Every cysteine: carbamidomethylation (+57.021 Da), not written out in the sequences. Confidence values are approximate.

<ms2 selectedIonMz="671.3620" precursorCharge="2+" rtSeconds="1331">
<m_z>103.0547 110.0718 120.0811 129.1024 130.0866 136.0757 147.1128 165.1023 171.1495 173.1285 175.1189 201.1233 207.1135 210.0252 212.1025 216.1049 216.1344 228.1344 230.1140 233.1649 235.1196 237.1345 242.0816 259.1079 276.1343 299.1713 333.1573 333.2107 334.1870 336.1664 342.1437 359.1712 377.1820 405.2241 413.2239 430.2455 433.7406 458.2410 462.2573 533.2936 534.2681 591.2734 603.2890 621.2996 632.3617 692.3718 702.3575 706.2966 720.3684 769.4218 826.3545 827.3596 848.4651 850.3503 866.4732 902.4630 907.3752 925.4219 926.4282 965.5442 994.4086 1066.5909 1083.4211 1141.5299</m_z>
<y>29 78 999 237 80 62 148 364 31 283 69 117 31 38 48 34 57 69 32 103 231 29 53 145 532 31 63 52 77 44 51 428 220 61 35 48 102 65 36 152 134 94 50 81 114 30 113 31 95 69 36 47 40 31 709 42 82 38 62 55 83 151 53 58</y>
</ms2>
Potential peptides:
- FQTVPHVAESVK: very strong, 99%
Modifications: none
Theoretical neutral mass: 1340.7089 Da
Matched intensity: 72%
Cleavages seen: 9 of 11
Neutral mass: 1340.709 Da
Order not shown by the fragments: F1-Q2, S10-V11
Assigned peaks: y1 (147.1128); y3 (333.2107); y4 (462.2573); y5 (533.2936); y6 (632.3617); y7 (769.4218); y8 (866.4732); y8 2+ (433.7406); y9 (965.5442); y10 (1066.5909); b2 (276.1343); b3 (377.1820); y1-H2O (129.1024); y1-NH3 (130.0866); y8-H2O (848.4651); b2-NH3 (259.1079); b3-H2O (359.1712); b4-H2O (458.2410); internal TV-CO (173.1285); internal TV (201.1233); internal QT-H2O (212.1025); internal QT (230.1140); internal PH (235.1196); internal HV (237.1345); internal VPH (334.1870); internal PHVA (405.2241); internal PHVAE (534.2681); internal PHVAES (621.2996); immonium H (110.0718); immonium F (120.0811)

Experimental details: The sample originates from Echinococcus multilocularis. Conditions of this sample: material: metacestode vesicle tissue; method: nanoLC C18, Q Exactive, data-dependent label-free. The enzyme used for digestion was trypsin. Fragmentation technique: HCD.